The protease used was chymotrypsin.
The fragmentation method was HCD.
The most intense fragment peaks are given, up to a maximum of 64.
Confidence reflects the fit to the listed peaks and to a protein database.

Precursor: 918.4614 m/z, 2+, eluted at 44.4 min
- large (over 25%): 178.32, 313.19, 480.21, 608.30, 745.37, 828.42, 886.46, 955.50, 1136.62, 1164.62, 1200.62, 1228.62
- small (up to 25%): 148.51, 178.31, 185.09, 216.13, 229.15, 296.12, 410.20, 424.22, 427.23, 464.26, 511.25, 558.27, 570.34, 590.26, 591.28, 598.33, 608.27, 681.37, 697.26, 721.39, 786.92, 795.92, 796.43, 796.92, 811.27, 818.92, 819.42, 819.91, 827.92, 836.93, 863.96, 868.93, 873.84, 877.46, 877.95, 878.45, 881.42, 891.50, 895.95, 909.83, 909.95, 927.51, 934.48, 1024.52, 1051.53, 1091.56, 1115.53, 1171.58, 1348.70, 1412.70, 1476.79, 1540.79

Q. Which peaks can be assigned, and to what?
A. 296.12 (y(2)); 313.19 (int(PSK)); 424.22 (y(3)); 427.23 (int(PSKN)); 511.25 (y(4)); 558.27 (b(9)^2); 570.34 (a(5)); 591.28 (y(5)-NH3); 598.33 (b(5)); 608.30 (y(5)); 681.37 (b(6)-CH4SO); 721.39 (y(6)); 745.37 (b(6)); 818.92 (b(14)-H2O^2); 819.42 (b(14)-NH3^2); 827.92 (b(14)^2); 828.42 (b(14)^2 iso1); 836.93 (y(14)-CH4SO^2); 868.93 (y(14)^2); 881.42 (y(7)); 886.46 (precursor-CH4SO^2); 891.50 (b(8)-CH4SO); 909.95 (precursor-NH3^2); 927.51 (a(8)); 955.50 (b(8)); 1051.53 (b(9)-CH4SO); 1091.56 (y(9)); 1115.53 (b(9)); 1164.62 (b(10)-CH4SO); 1200.62 (a(10)); 1228.62 (b(10)); 1348.70 (b(12)-CH4SO); 1412.70 (b(12)); 1476.79 (b(13)-CH4SO); 1540.79 (b(13))

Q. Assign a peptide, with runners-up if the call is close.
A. VNERVM(ox)PIC(cam)LPSKNY - 0.99

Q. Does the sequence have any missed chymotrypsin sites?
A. No.